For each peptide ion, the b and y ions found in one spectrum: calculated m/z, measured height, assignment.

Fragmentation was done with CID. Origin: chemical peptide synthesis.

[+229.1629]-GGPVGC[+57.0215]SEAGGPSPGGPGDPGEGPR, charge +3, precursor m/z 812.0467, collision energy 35
272.172 / 2% = y(2), 287.192 / 2% = b(1), 306.659 / 2% = y(6)++,
329.193 / 15% = y(3), 344.213 / 1% = b(2), 441.266 / 9% = b(3),
458.236 / 4% = y(4), 469.720 / 7% = y(10)++, 498.231 / 1% = y(11)++,
515.257 / 3% = y(5), 540.334 / 20% = b(4), 546.757 / 94% = y(12)++,
590.273 / 1% = y(13)++, 597.356 / 4% = b(5), 612.310 / 100% = y(6),
638.799 / 35% = y(14)++, 667.310 / 24% = y(15)++, 695.821 / 23% = y(16)++,
727.337 / 12% = y(7), 731.339 / 16% = y(17)++, 757.386 / 13% = b(6),
784.358 / 7% = y(8), 795.861 / 17% = y(18)++, 839.377 / 3% = y(19)++,
844.418 / 6% = b(7), 881.411 / 27% = y(9), 919.392 / 2% = y(20)++,
938.433 / 10% = y(10), 973.461 / 15% = b(8), 995.454 / 6% = y(11),
997.437 / 2% = y(22)++, 1044.498 / 34% = b(9), 1045.964 / 12% = y(23)++,
1074.474 / 2% = y(24)++, 1092.507 / 39% = y(12), 1101.520 / 27% = b(10),
1158.541 / 36% = b(11), 1179.539 / 2% = y(13), 1276.592 / 9% = y(14),
1333.613 / 2% = y(15), 1342.626 / 49% = b(13), 1390.635 / 3% = y(16),
1496.700 / 4% = b(15), 1553.722 / 5% = b(16), 1822.823 / 3% = b(19)

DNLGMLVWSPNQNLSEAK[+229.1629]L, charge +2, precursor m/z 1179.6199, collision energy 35
400.183 / 2% = b(4), 489.360 / 5% = y(2), 531.223 / 2% = b(5),
560.397 / 4% = y(3), 623.354 / 1% = y(9)++, 644.307 / 7% = b(6),
671.880 / 10% = y(10)++, 689.440 / 4% = y(4), 715.396 / 12% = y(11)++,
743.376 / 11% = b(7), 776.472 / 10% = y(5), 808.436 / 10% = y(12)++,
857.970 / 4% = y(13)++, 889.556 / 11% = y(6), 914.512 / 12% = y(14)++,
929.455 / 15% = b(8), 980.032 / 9% = y(15)++, 1003.599 / 18% = y(7),
1008.543 / 15% = y(16)++, 1016.487 / 32% = b(9), 1065.085 / 18% = y(17)++,
1113.540 / 39% = b(10), 1122.106 / 9% = y(18)++, 1131.657 / 18% = y(8),
1227.583 / 2% = b(11), 1245.700 / 5% = y(9), 1342.753 / 77% = y(10),
1355.641 / 4% = b(12), 1429.785 / 100% = y(11), 1469.684 / 2% = b(13),
1582.768 / 4% = b(14), 1615.864 / 48% = y(12), 1714.932 / 11% = y(13),
1798.843 / 1% = b(16), 1828.017 / 2% = y(14), 1869.880 / 2% = b(17)

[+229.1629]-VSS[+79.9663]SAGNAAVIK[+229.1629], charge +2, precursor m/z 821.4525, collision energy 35
329.239 / 23% = b(1), 376.276 / 91% = y(1), 416.271 / 22% = b(2),
486.806 / 3% = y(8)++, 489.360 / 58% = y(2), 583.269 / 8% = b(3),
588.428 / 36% = y(3), 613.821 / 5% = y(10)++, 657.337 / 5% = y(11)++,
659.465 / 35% = y(4), 670.301 / 5% = b(4), 730.502 / 24% = y(5),
741.338 / 28% = b(5), 798.360 / 27% = b(6), 844.545 / 16% = y(6),
901.567 / 47% = y(7), 912.403 / 19% = b(7), 972.604 / 32% = y(8),
983.440 / 15% = b(8), 1054.477 / 21% = b(9), 1059.636 / 100% = y(9),
1153.545 / 37% = b(10), 1226.634 / 13% = y(10), 1266.629 / 53% = b(11),
1313.666 / 12% = y(11)

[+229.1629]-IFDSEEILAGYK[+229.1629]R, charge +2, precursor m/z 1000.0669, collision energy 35
343.254 / 15% = b(1), 468.795 / 1% = y(6)++, 490.323 / 13% = b(2),
525.337 / 5% = y(7)++, 532.377 / 4% = y(2), 589.858 / 5% = y(8)++,
605.350 / 96% = b(3), 654.380 / 2% = y(9)++, 692.382 / 13% = b(4),
695.440 / 5% = y(3), 697.896 / 80% = y(10)++, 752.462 / 28% = y(4),
755.409 / 19% = y(11)++, 821.424 / 24% = b(5), 823.499 / 32% = y(5),
828.943 / 8% = y(12)++, 913.011 / 23% = b(12)++, 936.583 / 38% = y(6),
950.467 / 62% = b(6), 1049.667 / 36% = y(7), 1063.551 / 31% = b(7),
1176.635 / 22% = b(8), 1178.709 / 25% = y(8), 1247.672 / 16% = b(9),
1304.694 / 5% = b(10), 1307.752 / 8% = y(9), 1394.784 / 100% = y(10),
1467.757 / 3% = b(11), 1509.811 / 13% = y(11), 1656.879 / 29% = y(12),
1825.015 / 12% = b(12)

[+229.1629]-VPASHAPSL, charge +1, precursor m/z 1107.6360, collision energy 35
329.239 / 3% = b(1), 497.328 / 4% = b(3), 524.283 / 2% = y(5),
584.361 / 9% = b(4), 611.315 / 2% = y(6), 721.419 / 42% = b(5),
779.405 / 51% = y(8), 792.457 / 100% = b(6), 889.509 / 2% = b(7),
976.541 / 6% = b(8)

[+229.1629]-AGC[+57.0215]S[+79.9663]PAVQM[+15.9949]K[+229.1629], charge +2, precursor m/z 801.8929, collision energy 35
301.207 / 5% = b(1), 358.229 / 6% = b(2), 376.276 / 17% = y(1),
459.768 / 8% = y(6)++, 518.259 / 8% = b(3), 523.311 / 6% = y(2),
543.267 / 1% = y(7)++, 623.282 / 3% = y(8)++, 651.370 / 20% = y(3),
685.258 / 18% = b(4), 750.438 / 24% = y(4), 782.311 / 5% = b(5),
821.475 / 2% = y(5), 853.348 / 20% = b(6), 918.528 / 100% = y(6),
952.416 / 17% = b(7), 1080.475 / 7% = b(8), 1085.526 / 3% = y(7),
1227.510 / 4% = b(9), 1245.557 / 2% = y(8), 1302.578 / 2% = y(9)

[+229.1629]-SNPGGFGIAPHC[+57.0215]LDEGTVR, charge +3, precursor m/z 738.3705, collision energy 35
274.187 / 4% = y(2), 281.153 / 1% = y(5)++, 317.202 / 2% = b(1),
375.235 / 2% = y(3), 395.209 / 8% = y(7)++, 431.245 / 20% = b(2),
432.257 / 22% = y(4), 475.224 / 2% = y(8)++, 543.753 / 63% = y(9)++,
561.299 / 52% = y(5), 585.319 / 7% = b(4), 592.280 / 100% = y(10)++,
627.798 / 11% = y(11)++, 632.835 / 15% = b(11)++, 642.341 / 36% = b(5),
676.326 / 21% = y(6), 684.340 / 8% = y(12)++, 712.851 / 26% = y(13)++,
769.393 / 3% = b(13)++, 786.385 / 5% = y(14)++, 789.409 / 50% = y(7),
814.896 / 3% = y(15)++, 826.906 / 55% = b(14)++, 843.407 / 2% = y(16)++,
846.431 / 72% = b(7), 891.933 / 21% = y(17)++, 919.938 / 6% = b(16)++,
949.441 / 59% = y(8), 959.515 / 52% = b(8), 970.462 / 2% = b(17)++,
1019.996 / 4% = b(18)++, 1030.552 / 94% = b(9), 1086.500 / 12% = y(9),
1183.552 / 78% = y(10), 1254.590 / 15% = y(11), 1264.664 / 1% = b(11),
1424.694 / 1% = y(13)

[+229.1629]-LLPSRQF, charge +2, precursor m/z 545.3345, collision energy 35
166.086 / 2% = y(1), 294.145 / 3% = y(2), 343.254 / 54% = b(1),
398.766 / 87% = b(5)++, 450.246 / 3% = y(3), 456.338 / 100% = b(2),
462.795 / 52% = b(6)++, 553.391 / 2% = b(3), 634.331 / 74% = y(5),
640.423 / 20% = b(4), 747.415 / 54% = y(6), 796.524 / 9% = b(5)

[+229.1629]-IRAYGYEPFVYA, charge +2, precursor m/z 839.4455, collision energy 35
477.274 / 1% = b(6)++, 541.795 / 18% = b(7)++, 570.393 / 2% = b(3),
590.322 / 9% = b(8)++, 596.308 / 4% = y(5), 663.856 / 62% = b(9)++,
713.390 / 100% = b(10)++, 725.350 / 1% = y(6), 790.477 / 2% = b(5),
794.922 / 84% = b(11)++, 953.541 / 3% = b(6), 1082.583 / 21% = b(7),
1326.704 / 7% = b(9), 1425.773 / 9% = b(10)

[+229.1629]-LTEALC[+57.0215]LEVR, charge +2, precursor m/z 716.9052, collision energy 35
274.187 / 62% = y(2), 343.254 / 50% = b(1), 403.230 / 8% = y(3),
430.737 / 2% = y(7)++, 444.302 / 13% = b(2), 516.314 / 8% = y(4),
545.782 / 8% = y(9)++, 573.345 / 42% = b(3), 644.382 / 43% = b(4),
676.345 / 27% = y(5), 757.466 / 45% = b(5), 789.429 / 18% = y(6),
860.466 / 48% = y(7), 917.496 / 37% = b(6), 989.508 / 23% = y(8),
1030.580 / 28% = b(7), 1090.556 / 75% = y(9), 1159.623 / 100% = b(8),
1258.691 / 22% = b(9)